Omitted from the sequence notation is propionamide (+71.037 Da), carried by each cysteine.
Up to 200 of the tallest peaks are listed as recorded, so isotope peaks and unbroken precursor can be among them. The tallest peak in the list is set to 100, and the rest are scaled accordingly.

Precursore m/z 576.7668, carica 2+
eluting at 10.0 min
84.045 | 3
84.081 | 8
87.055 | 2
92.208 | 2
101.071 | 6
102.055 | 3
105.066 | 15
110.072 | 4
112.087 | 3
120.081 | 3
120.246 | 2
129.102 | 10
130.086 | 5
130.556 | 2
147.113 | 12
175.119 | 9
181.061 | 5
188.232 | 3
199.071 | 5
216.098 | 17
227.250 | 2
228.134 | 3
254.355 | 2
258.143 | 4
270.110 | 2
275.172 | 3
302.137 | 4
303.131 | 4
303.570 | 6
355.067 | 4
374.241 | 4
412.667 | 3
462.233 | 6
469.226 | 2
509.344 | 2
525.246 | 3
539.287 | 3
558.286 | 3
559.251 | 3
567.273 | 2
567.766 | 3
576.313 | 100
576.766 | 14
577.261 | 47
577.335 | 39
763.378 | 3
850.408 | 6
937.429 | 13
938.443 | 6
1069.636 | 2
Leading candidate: SQSSSHSSAFK
Match confidence: 99%
Modified residues: none; Theoretical neutral mass: 1151.5207 Da; Bond coverage: 5 of 10; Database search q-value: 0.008; Protein match: Complement component C6 (C6, Q29RU4); Residues: 290-300; Taxon: Bos taurus; Precursor neutral mass: 1151.519 Da; Stretches of unproven order: S1-Q2, S5-H6, S7-F10
Identified fragments:
  84.045 imm Q-NH3
  84.081 imm K-NH3
  101.071 imm Q
  110.072 imm H
  120.081 imm F
  129.102 y1-H2O
  130.086 y1-NH3
  147.113 y1
  199.071 b2-NH3
  216.098 b2
  303.131 b3
  469.226 y9++
  539.287 y5
  567.766 p-H2O++
  576.766 p++
  763.378 y7
  850.408 y8
  937.429 y9

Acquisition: The sample derives from Bos taurus. Recorded for this sample: strain: German Holstein; material: kidney cortex and medulla; medium: total mixed ration, 15% crude protein. Protease for the digest: trypsin. Instrument for these spectra: Q Exactive HF.